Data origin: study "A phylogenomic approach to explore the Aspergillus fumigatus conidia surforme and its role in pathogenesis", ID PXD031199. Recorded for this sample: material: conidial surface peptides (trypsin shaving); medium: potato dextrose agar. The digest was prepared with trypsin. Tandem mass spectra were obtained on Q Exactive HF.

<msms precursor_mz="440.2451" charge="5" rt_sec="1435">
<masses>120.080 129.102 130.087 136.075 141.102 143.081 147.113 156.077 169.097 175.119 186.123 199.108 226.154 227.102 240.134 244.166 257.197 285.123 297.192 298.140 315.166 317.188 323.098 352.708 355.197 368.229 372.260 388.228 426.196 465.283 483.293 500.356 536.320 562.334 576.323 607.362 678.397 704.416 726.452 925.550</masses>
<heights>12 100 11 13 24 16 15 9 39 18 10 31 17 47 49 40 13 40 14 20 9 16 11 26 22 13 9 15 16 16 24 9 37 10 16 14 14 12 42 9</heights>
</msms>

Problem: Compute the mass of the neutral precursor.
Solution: Evaluating 5 × (m/z − 1.00728) gives 2196.189 Da.

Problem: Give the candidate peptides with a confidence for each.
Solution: AAPAKPAAPAAEPEAQPEKKPK
Match confidence: confident, 99%

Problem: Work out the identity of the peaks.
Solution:
m/z 129.102: y1-H2O
m/z 130.087: y1-NH3
m/z 143.081: b2
m/z 147.113: y1
m/z 226.154: y2-H2O
m/z 240.134: b3
m/z 244.166: y2
m/z 297.192: int PAK
m/z 298.140: int AEP
m/z 355.197: int PEK
m/z 368.229: int APAK
m/z 372.260: y3
m/z 388.228: b9++
m/z 426.196: int PEAQ
m/z 465.283: int PAKPA
m/z 483.293: int PEKK
m/z 500.356: y4
m/z 536.320: b6
m/z 576.323: y10++
m/z 607.362: b7
m/z 678.397: b8
m/z 726.452: y6
m/z 925.550: y8

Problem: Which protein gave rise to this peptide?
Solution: Elongation factor 1-gamma 1 (ALT_0895, A0AAN5YPZ5, Aspergillus lentulus), residues 230 to 251.

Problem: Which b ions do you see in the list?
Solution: b2, b3, b6, b7, b8 and b9.